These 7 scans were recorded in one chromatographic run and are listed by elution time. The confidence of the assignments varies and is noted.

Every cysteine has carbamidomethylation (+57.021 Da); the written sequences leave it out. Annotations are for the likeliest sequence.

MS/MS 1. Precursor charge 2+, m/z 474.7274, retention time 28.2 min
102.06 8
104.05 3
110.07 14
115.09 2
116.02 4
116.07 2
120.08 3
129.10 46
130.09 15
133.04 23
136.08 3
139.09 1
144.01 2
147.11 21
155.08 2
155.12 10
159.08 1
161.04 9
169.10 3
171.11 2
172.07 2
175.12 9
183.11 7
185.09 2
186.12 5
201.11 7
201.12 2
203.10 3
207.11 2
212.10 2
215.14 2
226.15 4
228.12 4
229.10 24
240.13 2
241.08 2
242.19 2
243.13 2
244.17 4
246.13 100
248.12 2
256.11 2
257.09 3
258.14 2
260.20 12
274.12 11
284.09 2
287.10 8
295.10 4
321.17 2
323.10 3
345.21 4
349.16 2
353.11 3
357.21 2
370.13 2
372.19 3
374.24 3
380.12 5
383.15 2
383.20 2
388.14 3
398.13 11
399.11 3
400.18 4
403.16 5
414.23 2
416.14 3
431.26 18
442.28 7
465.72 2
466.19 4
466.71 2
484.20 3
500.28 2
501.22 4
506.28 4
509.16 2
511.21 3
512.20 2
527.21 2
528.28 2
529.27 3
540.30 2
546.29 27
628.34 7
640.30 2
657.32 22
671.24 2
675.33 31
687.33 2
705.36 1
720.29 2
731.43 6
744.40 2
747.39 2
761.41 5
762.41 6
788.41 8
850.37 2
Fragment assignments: y1 147.11 | y2 260.20 | y3 374.24 | y4 431.26 | y5 546.29 | y6 675.33 | y7 788.41 | b2 274.12 | b3 403.16 | y1-H2O 129.10 | y1-NH3 130.09 | y2-H2O 242.19 | y3-NH3 357.21 | y4-NH3 414.23 | y6-H2O 657.32 | b2-H2O 256.11 | b6-H2O 671.24 | a1 133.04 | a2 246.13 | p-H2O++ 465.72 | int(GN) 172.07 | int(LE-CO) 215.14 | int(LE) 243.13 | int(N(deam)GN) 287.10 | int(N(deam)GNL) 400.18 | int(EN(deam)GN) 416.14 | E immonium 102.06
Leading candidate: CLEN(deam)GNLK
How sure: 99%

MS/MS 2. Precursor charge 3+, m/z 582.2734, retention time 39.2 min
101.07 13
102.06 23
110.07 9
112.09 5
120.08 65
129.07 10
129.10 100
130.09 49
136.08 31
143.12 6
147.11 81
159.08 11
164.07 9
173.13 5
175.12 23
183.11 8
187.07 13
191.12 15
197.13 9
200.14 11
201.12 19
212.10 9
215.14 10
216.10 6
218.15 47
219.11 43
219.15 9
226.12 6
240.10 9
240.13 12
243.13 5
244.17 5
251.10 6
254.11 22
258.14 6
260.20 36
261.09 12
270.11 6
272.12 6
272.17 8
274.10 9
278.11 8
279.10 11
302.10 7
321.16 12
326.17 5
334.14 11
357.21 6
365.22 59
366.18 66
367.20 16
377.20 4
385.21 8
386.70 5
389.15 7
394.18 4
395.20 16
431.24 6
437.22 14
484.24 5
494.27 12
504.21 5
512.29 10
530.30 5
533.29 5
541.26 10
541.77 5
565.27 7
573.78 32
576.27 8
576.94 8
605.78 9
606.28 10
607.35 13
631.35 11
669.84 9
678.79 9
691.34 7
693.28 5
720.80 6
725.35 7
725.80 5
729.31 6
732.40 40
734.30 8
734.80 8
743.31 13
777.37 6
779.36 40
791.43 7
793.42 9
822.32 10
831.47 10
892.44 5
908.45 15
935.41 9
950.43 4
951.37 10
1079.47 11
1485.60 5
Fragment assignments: y1 147.11 | y2 260.20 | y8++ 541.26 | y9++ 605.78 | y10++ 669.84 | y12++ 777.37 | b2 279.10 | b7 935.41 | b10++ 678.79 | b11 1485.60 | b11++ 743.31 | y1-H2O 129.10 | y1-NH3 130.09 | y11-NH3++ 725.35 | b2-H2O 261.09 | b3-H2O 389.15 | b11-H2O++ 734.30 | b11-NH3++ 734.80 | a1 164.07 | a2 251.10 | p-H2O+++ 576.27 | Q immonium 101.07 | E immonium 102.06 | R-NH3 immonium 112.09 | Y immonium 136.08 | y9++ M+1 606.28
Leading candidate: (fo)-YSQKEDRYEEEIK
How sure: 90%

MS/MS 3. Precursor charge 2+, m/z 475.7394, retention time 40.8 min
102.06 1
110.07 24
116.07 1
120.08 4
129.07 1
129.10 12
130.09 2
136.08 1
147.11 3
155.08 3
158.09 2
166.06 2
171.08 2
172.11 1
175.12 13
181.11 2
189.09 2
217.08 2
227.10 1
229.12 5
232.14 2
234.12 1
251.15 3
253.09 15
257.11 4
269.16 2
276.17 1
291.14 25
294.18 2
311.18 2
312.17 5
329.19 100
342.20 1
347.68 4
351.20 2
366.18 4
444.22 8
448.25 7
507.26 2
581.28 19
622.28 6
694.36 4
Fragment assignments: y1 175.12 | y2 232.14 | y3 329.19 | y4 444.22 | y5 581.28 | y5++ 291.14 | y6 694.36 | y6++ 347.68 | b2 257.11 | b4 507.26 | b5 622.28 | y1-NH3 158.09 | y3-H2O 311.18 | y3-NH3 312.17 | a2 229.12 | a3 342.20 | int(PG) 155.08 | int(IH) 251.15 | int(HD) 253.09 | int(IHD) 366.18 | H immonium 110.07
Leading candidate: (fo)-DIIHDPGR
How sure: 85%
Next best: another sequence or form (prob. 15%)

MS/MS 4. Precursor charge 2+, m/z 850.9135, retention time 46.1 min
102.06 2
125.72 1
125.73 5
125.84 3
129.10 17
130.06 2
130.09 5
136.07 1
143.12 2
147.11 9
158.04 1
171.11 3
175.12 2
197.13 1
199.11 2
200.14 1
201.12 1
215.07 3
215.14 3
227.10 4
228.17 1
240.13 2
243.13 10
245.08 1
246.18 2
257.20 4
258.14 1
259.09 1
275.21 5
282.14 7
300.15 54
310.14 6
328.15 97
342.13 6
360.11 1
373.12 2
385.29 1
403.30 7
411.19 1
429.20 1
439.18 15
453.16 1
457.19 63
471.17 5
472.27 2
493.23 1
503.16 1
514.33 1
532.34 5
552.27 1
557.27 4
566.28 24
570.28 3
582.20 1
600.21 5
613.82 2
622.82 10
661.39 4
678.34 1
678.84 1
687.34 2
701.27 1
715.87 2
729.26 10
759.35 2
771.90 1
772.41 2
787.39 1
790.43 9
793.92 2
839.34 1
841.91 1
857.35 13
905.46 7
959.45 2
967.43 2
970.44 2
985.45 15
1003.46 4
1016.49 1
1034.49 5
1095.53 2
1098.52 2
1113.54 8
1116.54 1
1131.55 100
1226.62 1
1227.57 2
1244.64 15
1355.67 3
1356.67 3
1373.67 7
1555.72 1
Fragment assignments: y1 147.11 | y2 275.21 | y3 403.30 | y4 532.34 | y5 661.39 | y6 790.43 | y7 905.46 | y8 1034.49 | y9 1131.55 | y9++ 566.28 | y10 1244.64 | y10++ 622.82 | y11 1373.67 | y11++ 687.34 | b1 158.04 | b2 215.07 | b3 328.15 | b4 457.19 | b5 570.28 | y1-H2O 129.10 | y1-NH3 130.09 | y2-H2O 257.20 | y3-H2O 385.29 | y4-H2O 514.33 | y6-H2O 772.41 | y8-H2O 1016.49 | y9-H2O 1113.54 | y9-H2O++ 557.27 | y10-H2O 1226.62 | y10-H2O++ 613.82 | y11-H2O 1355.67 | y11-H2O++ 678.34 | b3-H2O 310.14 | b4-H2O 439.18 | b5-H2O 552.27 | a3 300.15 | a4 429.20 | p-H2O++ 841.91 | int(GL-CO) 143.12 | int(GL) 171.11 | int(PE-CO) 199.11 | int(LE-CO) 215.14 | int(PE) 227.10 | int(EK-H2O) 240.13 | int(LE) 243.13 | int(ED) 245.08 | int(EK) 258.14 | int(EE) 259.09 | int(PED) 342.13 | int(PEDE) 471.17 | int(EDEE) 503.16 | int(PEDEE) 600.21 | int(PEDEEE) 729.26 | E immonium 102.06 | y11-H2O++ M+1 678.84 | y11-H2O M+1 1356.67
Leading candidate: (fo)-EGLELPEDEEEKKK
How sure: 90%

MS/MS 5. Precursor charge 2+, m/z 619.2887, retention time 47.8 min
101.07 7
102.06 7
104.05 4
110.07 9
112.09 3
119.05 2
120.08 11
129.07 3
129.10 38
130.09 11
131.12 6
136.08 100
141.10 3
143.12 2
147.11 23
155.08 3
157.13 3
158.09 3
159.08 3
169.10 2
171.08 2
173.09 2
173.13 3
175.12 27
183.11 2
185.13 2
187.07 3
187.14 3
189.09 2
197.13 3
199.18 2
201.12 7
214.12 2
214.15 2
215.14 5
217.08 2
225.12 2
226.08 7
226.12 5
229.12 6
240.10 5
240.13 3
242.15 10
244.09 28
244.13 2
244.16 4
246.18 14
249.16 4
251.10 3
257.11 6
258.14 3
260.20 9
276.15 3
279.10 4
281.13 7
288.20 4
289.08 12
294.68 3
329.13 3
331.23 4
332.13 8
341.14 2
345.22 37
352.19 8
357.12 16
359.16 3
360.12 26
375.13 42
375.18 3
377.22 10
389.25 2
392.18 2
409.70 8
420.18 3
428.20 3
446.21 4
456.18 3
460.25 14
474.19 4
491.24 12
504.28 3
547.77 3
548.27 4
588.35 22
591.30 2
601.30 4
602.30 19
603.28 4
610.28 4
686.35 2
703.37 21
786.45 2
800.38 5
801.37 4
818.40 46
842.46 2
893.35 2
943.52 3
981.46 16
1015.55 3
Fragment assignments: y1 175.12 | y2 288.20 | y3 345.22 | y4 460.25 | y5 588.35 | y5++ 294.68 | y6 703.37 | y6++ 352.19 | y7 818.40 | y7++ 409.70 | y8 981.46 | y8++ 491.24 | y9++ 547.77 | b2 257.11 | b3 420.18 | b7 893.35 | y1-NH3 158.09 | y6-NH3 686.35 | y7-H2O 800.38 | y7-NH3 801.37 | a2 229.12 | a3 392.18 | p-H2O++ 610.28 | int(DK) 244.13 | int(YD-CO) 251.10 | int(YD) 279.10 | int(DDK) 359.16 | R-NH3 immonium 112.09 | Y immonium 136.08 | y9++ M+1 548.27
Leading candidate: (fo)-DLYDDKDGLR
How sure: 85%
Next best: another sequence or form (prob. 15%)

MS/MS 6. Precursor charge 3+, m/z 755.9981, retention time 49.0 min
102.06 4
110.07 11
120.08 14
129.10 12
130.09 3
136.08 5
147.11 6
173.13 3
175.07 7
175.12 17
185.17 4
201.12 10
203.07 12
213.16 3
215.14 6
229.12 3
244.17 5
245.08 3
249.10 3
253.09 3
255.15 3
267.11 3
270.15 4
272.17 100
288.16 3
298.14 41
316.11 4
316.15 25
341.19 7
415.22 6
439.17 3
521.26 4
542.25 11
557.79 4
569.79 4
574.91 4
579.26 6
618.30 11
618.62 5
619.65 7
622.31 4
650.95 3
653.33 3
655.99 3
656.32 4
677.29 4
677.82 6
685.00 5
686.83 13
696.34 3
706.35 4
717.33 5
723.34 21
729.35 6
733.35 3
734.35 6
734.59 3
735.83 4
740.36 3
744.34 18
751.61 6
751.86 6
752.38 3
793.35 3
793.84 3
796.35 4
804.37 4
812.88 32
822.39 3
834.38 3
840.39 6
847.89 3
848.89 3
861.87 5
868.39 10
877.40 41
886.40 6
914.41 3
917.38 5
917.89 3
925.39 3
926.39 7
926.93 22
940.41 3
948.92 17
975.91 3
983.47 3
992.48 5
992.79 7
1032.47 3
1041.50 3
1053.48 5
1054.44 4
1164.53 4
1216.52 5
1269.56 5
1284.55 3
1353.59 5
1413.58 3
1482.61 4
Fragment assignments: y1 175.12 | y2 272.17 | y3 439.17 | y11++ 735.83 | y12++ 793.35 | y13++ 861.87 | y14++ 926.39 | y15++ 975.91 | y15+++ 650.95 | y16++ 1032.47 | b2 203.07 | b3 316.15 | b4 415.22 | b7 796.35 | b8 925.39 | b9 1054.44 | b15++ 914.41 | y2-NH3 255.15 | y3-H3PO4 341.19 | y9-H3PO4++ 557.79 | y10-H3PO4++ 622.31 | y11-H3PO4++ 686.83 | y12-H3PO4++ 744.34 | y13-H3PO4++ 812.88 | y14-H3PO4++ 877.40 | y14-H2O++ 917.38 | y15-H3PO4++ 926.93 | y16-H3PO4++ 983.47 | b3-H2O 298.14 | b14-H2O++ 847.89 | b16-H3PO4++ 948.92 | a2 175.07 | a3 288.16 | p-H3PO4+++ 723.34 | int(SL-CO) 173.13 | int(LV-CO) 185.17 | int(SL) 201.12 | int(LV) 213.16 | int(VE) 229.12 | int(DE) 245.08 | int(EH-H2O) 249.10 | int(HD) 253.09 | int(EH) 267.11 | E immonium 102.06 | H immonium 110.07 | F immonium 120.08
Leading candidate: DSLVEHDEEFVQRQDS(ph)PR
How sure: 99%

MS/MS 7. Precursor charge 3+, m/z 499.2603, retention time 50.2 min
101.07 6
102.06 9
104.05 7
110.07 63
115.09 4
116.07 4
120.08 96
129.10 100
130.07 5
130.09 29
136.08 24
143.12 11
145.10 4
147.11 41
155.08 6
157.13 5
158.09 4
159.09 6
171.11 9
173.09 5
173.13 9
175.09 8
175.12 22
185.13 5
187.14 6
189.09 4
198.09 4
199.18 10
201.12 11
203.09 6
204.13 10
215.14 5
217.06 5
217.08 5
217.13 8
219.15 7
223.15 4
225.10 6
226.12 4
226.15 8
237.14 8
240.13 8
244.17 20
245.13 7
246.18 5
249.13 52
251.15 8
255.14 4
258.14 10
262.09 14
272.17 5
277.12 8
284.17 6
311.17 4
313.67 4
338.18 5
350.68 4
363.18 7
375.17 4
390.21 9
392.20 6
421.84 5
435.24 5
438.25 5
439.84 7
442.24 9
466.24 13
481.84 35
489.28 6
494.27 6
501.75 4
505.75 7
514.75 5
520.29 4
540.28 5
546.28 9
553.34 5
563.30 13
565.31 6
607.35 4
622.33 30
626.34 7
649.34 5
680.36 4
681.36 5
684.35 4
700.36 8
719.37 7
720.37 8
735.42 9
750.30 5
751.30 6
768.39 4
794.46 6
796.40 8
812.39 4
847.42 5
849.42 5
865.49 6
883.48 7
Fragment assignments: y1 147.11 | y3 363.18 | y5 563.30 | y6 700.36 | y6++ 350.68 | y7 847.42 | y9++ 546.28 | b2 277.12 | b5 649.34 | b6 796.40 | y1-H2O 129.10 | y1-NH3 130.09 | y2-H2O 258.14 | y2-NH3++ 130.07 | y3-H2O++ 173.09 | b8-H2O++ 501.75 | a2 249.13 | int(HSL) 338.18 | int(PFF) 392.20 | int(KPFF) 520.29 | E immonium 102.06 | M immonium 104.05 | H immonium 110.07 | F immonium 120.08
Leading candidate: M(diox)IKPFFHSLSEK
How sure: 80%
Next best: another sequence or form (prob. 20%)

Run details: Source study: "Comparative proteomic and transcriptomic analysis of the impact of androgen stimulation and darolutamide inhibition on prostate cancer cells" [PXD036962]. The sample derives from Homo sapiens. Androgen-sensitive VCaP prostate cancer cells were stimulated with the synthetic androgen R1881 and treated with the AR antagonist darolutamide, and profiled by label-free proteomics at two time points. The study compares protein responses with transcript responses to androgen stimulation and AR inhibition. Sample details: strain: VCaP; material: prostate cancer cell line. Protein digestion was performed with trypsin. The fragmentation method was HCD, and the measurements were made on Q Exactive Plus.